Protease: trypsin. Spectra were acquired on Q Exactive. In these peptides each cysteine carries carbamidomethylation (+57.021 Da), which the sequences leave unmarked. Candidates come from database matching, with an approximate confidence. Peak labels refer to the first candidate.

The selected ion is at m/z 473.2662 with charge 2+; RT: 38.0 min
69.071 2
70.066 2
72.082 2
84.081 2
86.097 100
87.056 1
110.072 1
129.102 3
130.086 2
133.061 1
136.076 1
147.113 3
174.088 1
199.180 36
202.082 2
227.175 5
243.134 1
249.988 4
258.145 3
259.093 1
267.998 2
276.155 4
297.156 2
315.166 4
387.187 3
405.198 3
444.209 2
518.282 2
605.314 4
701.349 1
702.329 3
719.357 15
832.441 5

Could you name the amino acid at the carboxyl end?
Lysine, K.

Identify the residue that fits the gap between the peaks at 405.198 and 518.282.
The peaks are 113.084 apart, matching leucine or isoleucine (L/I) with residue mass 113.084.

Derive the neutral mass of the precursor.
Taking the proton mass 1.00728 off the m/z and then multiplying by 2 gives 944.518 Da.

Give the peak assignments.
y_1 at 147.113; y_2 at 276.155; y_3 at 405.198; y_4 at 518.282; y_5 at 605.314; y_6 at 719.357; y_7 at 832.441; b_2 at 227.175; y_1-H2O at 129.102; y_1-NH3 at 130.086; y_2-H2O at 258.145; y_3-H2O at 387.187; y_6-H2O at 701.349; y_6-NH3 at 702.329; a_2 at 199.180; NS-CO internal at 174.088; NS internal at 202.082; LE internal at 243.134; EE internal at 259.093; INS-H2O internal at 297.156; INS internal at 315.166; NSLE internal at 444.209; immonium K-NH3 at 84.081; immonium L/I at 86.097; immonium N at 87.056

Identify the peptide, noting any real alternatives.
1) IINSLEEK	0.99

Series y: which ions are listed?
y1, y2, y3, y4, y5, y6 and y7.

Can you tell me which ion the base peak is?
The identity of the m/z 86.097 peak is immonium L/I: the immonium ion of leucine or isoleucine.